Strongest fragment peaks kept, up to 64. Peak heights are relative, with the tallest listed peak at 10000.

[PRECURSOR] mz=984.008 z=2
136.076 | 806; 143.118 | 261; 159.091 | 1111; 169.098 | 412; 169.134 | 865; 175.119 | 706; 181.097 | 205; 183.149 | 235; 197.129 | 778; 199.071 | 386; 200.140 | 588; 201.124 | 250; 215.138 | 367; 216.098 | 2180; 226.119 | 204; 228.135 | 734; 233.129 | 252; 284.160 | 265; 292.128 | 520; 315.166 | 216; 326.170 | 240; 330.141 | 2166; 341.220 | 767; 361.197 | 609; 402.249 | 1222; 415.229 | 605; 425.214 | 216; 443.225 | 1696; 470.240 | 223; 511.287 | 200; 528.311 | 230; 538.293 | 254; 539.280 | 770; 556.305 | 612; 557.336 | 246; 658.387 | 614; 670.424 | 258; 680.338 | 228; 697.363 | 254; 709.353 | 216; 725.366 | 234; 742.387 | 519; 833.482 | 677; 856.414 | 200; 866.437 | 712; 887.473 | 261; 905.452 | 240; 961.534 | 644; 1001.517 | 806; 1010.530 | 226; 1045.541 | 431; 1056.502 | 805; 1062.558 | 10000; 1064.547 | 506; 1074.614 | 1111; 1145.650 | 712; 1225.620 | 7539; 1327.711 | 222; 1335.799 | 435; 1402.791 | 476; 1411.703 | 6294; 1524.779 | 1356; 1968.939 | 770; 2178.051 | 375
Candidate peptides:
1. SQNLLWYPVSVYDNIR (99%)
Modified residues: none | Monoisotopic mass: 1965.9949 Da | Cleavages seen: 10 of 15 | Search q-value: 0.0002 | Precursor neutral mass: 1966.001 Da | Stretches of unproven order: S1-Q2, P8-V9, S10-V11, Y12-D13, N14-I15
Assignments:
1062.56: y9
1225.62: y10
1411.70: y11
216.10: b2
330.14: b3
443.23: b4
1524.78: y12
402.25: y3
159.09: Imm-W
169.13: int(PV-CO)
136.08: Imm-Y
197.13: int(PV)
539.28: b5-NH3
341.22: int(NLL)
228.14: int(NL)
866.44: y7
175.12: y1
556.31: b5
415.23: a4
200.14: int(NL-CO)
742.39: b6
1045.54: y9-NH3
199.07: b2-NH3
284.16: int(PVS)
538.29: b5-H2O
905.45: b7
725.37: b6-NH3
528.31: a5
680.34: y5
425.21: b4-H2O

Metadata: The sample derives from Verticillium dahliae JR2. The proteins had been digested by trypsin. Spectrometer: Q Exactive HF. Fragment peaks have been charge-reduced to 1+ wherever their charge could be determined.